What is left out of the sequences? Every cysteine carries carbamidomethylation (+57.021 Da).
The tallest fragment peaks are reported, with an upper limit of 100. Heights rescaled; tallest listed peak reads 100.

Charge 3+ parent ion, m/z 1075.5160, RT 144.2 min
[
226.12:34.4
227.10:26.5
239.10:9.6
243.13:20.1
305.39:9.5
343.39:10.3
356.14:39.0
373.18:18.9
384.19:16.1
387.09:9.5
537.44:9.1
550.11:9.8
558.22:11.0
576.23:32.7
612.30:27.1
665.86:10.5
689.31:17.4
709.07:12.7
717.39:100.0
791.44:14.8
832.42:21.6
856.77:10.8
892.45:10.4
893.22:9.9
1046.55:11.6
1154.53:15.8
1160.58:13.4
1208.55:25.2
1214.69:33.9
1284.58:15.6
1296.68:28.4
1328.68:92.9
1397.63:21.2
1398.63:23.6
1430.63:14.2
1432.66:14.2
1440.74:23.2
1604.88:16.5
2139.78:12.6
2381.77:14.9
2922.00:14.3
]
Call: NFDGVFQETAVPEEYGIPANTLDPSISWK
Estimated probability: 60%
Neutral mass: 3223.526 Da
Peak annotations: internal-PEE 356.14, internal-PANT 384.19, internal-PEEYG 576.23, internal-PANTLD 612.30, internal-PEEYGI 689.31, y6 717.39, y7 832.42, y9 1046.55, b11 1208.55, y12 1328.68

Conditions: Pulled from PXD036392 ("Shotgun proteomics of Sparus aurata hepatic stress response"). Sample species: Sparus aurata. Recorded for this sample: material: liver; trial: net handling; time: 45 days. The proteins had been digested by trypsin. Source instrument: Q Exactive.